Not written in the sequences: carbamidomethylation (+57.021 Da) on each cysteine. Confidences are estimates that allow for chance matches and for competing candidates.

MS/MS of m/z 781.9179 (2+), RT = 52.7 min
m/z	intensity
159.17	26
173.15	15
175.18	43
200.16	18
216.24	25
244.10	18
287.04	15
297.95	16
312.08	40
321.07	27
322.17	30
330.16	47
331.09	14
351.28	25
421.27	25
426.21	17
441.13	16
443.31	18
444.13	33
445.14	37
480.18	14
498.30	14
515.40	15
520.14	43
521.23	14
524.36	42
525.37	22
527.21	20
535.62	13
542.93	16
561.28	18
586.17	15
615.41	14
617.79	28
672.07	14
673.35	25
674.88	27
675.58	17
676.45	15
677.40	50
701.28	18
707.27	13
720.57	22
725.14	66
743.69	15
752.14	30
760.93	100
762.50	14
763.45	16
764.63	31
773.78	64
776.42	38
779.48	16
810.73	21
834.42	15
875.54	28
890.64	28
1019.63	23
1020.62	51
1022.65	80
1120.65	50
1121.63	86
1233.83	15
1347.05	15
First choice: [Carbamyl]-ATNLTEQNKVVFR (0.85)
Mods: carbamylation on the N-terminus
Theoretical neutral mass: 1561.8213 Da
Share of listed intensity explained: 31%
From protein: Large ribosomal subunit protein uL23 (rplW, A9W4Q3)
Location: 20-32
Organism: Methylorubrum extorquens
Measured neutral mass: 1561.821 Da
Order not shown by the fragments: N8-V10
Annotation:
y1 175.18
b2 216.24
b3-H2O 312.08
y2 322.17
b3 330.16
y3 421.27
b4-NH3 426.21
b4 443.31
b5-NH3 527.21
b6 673.35
y12(2+) 725.14
y6 762.50
prec-NH3(2+) 773.78
y7 890.64
y8 1019.63
y9 1120.65
y10 1233.83

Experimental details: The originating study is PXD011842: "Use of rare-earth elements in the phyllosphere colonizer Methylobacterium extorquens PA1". Species: Methylorubrum extorquens PA1. The protease here was trypsin. Fragment spectra were generated by HCD and measured on Orbitrap Fusion. Low-resolution MS/MS; allow 0.5 m/z on fragment masses.